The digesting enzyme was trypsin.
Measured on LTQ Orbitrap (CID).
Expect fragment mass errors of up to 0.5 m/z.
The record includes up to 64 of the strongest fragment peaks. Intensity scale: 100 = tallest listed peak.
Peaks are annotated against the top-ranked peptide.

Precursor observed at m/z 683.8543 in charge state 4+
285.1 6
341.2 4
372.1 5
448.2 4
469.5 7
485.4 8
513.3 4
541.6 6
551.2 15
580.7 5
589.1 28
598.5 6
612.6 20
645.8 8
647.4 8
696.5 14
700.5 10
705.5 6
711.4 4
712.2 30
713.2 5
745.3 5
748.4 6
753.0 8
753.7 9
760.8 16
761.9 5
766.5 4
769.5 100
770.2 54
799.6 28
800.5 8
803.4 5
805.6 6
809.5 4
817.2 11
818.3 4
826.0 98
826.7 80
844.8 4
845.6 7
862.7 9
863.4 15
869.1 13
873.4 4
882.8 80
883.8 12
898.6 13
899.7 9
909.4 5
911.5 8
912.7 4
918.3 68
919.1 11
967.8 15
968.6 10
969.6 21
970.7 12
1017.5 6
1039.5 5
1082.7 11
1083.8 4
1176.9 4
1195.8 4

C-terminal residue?
Lysine (K).

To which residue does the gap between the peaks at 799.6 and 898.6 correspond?
The step is 99.0; valine (V) has residue mass 99.1 and matches it.

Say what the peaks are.
448.2 [y(4)]; 748.4 [y(7)]; 911.5 [y(8)]; 1039.5 [y(9)]; 712.2 [y(12)++]; 769.5 [y(13)++]; 826.0 [y(14)++]; 551.2 [y(14)+++]; 882.8 [y(15)++]; 918.3 [y(16)++]; 612.6 [y(16)+++]; 967.8 [y(17)++]; 372.1 [b(3)]; 700.5 [b(6)]; 799.6 [b(7)]; 898.6 [b(8)]; 969.6 [b(9)]; 485.4 [b(9)++]; 1082.7 [b(10)]; 1195.8 [b(11)]; 598.5 [b(11)++]; 705.5 [b(13)++]; 817.2 [y(14)-H2O++]; 589.1 [y(10)++ or y(15)+++]; 800.5 [b(7) isotope]; 899.7 [b(8) isotope]; 912.7 [y(8) isotope]; 970.7 [b(9) isotope]; 1083.8 [b(10) isotope]

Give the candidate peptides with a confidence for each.
- [Acetyl]-SELEKAVVALIDVFHQYSGREGDK 99%

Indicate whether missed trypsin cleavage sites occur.
Missed after K5 and R20; count 2.